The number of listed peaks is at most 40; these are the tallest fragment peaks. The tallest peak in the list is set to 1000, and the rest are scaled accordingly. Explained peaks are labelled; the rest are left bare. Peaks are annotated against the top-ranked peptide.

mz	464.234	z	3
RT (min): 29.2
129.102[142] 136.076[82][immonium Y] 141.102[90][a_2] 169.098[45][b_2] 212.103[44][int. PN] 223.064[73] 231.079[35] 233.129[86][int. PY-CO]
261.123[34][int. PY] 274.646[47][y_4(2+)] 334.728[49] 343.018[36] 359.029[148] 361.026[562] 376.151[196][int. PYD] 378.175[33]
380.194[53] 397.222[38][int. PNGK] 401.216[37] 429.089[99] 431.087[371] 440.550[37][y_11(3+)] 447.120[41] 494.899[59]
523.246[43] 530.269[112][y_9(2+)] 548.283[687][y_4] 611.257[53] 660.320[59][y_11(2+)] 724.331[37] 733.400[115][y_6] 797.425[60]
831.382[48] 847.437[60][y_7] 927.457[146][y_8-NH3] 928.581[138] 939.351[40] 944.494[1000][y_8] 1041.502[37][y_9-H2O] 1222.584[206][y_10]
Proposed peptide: APYDPNGKPERF (prob. 99%)
Mods: none; Bond coverage: 7 of 11; Species: Homo sapiens; Order not fixed by the main ion series: G7-K8, P9-F12

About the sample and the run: Taxon: Homo sapiens. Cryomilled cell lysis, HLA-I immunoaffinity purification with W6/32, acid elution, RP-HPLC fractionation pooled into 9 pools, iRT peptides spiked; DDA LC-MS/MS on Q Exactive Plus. Conditions of this sample: strain: C1R.B*35:01; material: B-lymphoblastoid cells; genotype: transfected with HLA-B*35:01; treatment: uninfected; extract: HLA class I peptides immunopurified with W6/32 antibody; fraction: pool 3. The peptides were measured without protease digestion.